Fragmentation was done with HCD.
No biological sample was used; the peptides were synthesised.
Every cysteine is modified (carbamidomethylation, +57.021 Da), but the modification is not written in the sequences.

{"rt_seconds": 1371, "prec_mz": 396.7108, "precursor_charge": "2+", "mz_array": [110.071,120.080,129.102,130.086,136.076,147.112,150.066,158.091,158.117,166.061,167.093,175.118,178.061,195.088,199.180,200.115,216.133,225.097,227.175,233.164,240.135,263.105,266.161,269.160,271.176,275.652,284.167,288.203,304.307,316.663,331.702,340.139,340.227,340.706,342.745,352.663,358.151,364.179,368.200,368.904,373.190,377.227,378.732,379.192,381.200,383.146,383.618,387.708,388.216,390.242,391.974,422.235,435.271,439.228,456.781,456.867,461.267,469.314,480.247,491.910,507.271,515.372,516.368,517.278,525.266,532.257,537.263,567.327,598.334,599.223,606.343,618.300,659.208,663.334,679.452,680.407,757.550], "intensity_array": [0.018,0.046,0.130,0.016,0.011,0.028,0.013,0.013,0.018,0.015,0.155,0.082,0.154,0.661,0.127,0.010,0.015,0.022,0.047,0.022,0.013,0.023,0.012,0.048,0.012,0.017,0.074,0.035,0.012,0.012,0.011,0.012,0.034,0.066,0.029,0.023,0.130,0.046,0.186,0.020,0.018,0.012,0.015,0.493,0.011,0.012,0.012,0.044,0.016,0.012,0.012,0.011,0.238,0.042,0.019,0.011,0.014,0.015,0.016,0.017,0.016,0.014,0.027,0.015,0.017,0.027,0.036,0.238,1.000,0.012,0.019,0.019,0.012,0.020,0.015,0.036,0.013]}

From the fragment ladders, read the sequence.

The precursor ion at m/z 396.7108 carries charge 2+, so its neutral mass is 791.407 Da.

y ladder as read from the C-terminus, with water plus a proton (19.018) as the base:
y1 175.118: +156.100 = R
y2 288.203: +113.085 = L/I
y3 435.271: +147.068 = F
y4 598.334: +163.063 = Y
Subtracting the last y ion from MH+: 194.08 = a mass that would fit G + H

b fragments, read from the N-terminus, starting with one proton (1.007):
b2 195.088: +194.081 = a mass that would fit G + H
b3 358.151: +163.063 = Y
b5 618.300: +260.149 = a mass that would fit F + L/I
From the last b ion up to MH+ less water: 156.10 = R

Combined: [gap 194.081]YFLR. These steps give only the mass of each gap. Leu and Ile weigh the same, so both are written L.

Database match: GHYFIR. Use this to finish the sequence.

194.081 = GH (calculated 194.080)
Peptide mass: 791.408 Da (calculated).

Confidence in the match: 0.98
Matched peaks:
110.071 → Imm-H
120.080 → Imm-F
136.076 → Imm-Y
158.091 → y1-17
167.093 → a2
175.118 → y1
195.088 → b2
271.176 → y2-17
288.203 → y2
340.139 → b3-18
358.151 → b3
368.200 → y5^2+
387.708 → parent-18^2+
435.271 → y3
598.334 → y4
618.300 → b5